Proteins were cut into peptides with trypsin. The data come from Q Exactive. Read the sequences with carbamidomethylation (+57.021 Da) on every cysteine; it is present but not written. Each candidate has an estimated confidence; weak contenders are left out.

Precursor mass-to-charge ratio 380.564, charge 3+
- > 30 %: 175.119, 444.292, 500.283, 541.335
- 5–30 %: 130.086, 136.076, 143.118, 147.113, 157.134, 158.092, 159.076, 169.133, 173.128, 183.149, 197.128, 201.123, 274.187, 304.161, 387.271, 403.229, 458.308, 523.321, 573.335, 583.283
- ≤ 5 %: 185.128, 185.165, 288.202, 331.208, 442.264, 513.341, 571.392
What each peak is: 175.12 is y1 +R, 304.16 is y2 +E, 403.23 is y3 +V, 500.28 is y4 +P, 442.26 is b4, 541.34 is b5 +V, 158.09 is y1-NH3, 523.32 is b5-H2O, 513.34 is a5, 157.13 is internal-AI-CO, 169.13 is internal-VP-CO, 185.13 is internal-AI, 197.13 is internal-VP
Call: KAIEVVPVER, 99%
Intensity explained: 59% | Cleavages seen: 6 of 9 | Precursor neutral mass: 1138.670 Da | Residues the ladder does not order: K1-E4